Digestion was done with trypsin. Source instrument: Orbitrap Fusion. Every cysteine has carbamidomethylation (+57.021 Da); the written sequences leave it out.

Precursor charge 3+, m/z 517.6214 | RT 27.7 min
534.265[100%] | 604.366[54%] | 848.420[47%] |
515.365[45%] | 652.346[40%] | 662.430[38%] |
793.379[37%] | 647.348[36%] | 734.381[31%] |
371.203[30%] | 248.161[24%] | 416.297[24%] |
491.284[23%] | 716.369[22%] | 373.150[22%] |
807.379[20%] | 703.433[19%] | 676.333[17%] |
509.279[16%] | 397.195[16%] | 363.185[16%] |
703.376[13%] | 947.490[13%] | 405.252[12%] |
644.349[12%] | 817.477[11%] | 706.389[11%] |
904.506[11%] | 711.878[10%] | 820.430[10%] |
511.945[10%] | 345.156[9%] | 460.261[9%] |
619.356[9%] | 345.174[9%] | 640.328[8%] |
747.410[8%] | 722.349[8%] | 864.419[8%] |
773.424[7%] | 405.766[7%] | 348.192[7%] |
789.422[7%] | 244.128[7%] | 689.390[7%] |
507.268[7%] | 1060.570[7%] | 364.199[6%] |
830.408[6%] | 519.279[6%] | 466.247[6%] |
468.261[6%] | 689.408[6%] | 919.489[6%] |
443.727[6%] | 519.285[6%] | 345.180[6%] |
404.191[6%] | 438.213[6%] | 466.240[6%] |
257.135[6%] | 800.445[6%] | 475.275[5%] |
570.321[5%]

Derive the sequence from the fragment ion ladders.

The 3+ precursor ion, m/z 517.6214, has neutral mass 1549.842 Da.

Reading from the C-terminal end, the y series starts at water plus a proton (19.018):
y2 248.161: +229.143 = a gap that fits K + T (order open)
y3 363.185: +115.024 = D
y4 491.284: +128.099 = K
y5 604.366: +113.082 = L/I
y6 703.433: +99.067 = V
y7 817.477: +114.044 = N
y8 904.506: +87.029 = S
Last y -> MH+ (whole peptide): 646.34 = a gap (residues unknown)

The b-ion series, read from the N-terminus, with a start of 1.007 (one proton):
b? 371.203: +370.196 = a gap (residues unknown)
b? 534.265: +163.062 = Y
b? 647.348: +113.083 = L/I
b? 734.381: +87.033 = S
b? 848.420: +114.039 = N
b? 947.490: +99.070 = V
b? 1060.570: +113.080 = L/I

The steps fix [370.196]YLSNVLKD[229.143], where a mass stands for residues that they leave open. Mass does not tell L from I, so L stands for either.

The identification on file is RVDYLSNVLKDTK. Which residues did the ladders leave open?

RVD weighs 370.196, for the gap of 370.196.
TK weighs 229.143, for the gap of 229.143.
Whole peptide: calculated 1549.846 Da, measured 1549.842.

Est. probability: 0.99
Assigned peaks:
mz,ion
244.128,internal KD
248.161,y2+
345.174,y3-H2O+
363.185,y3+
371.203,b3+
491.284,y4+
511.945,p-NH3+++
534.265,b4+
604.366,y5+
619.356,a5+
647.348,b5+
652.346,b11++
703.433,y6+
706.389,a6+
716.369,b6-H2O+
734.381,b6+
800.445,y7-NH3+
817.477,y7+
820.430,a7+
830.408,b7-H2O+
848.420,b7+
904.506,y8+
947.490,b8+
1060.570,b9+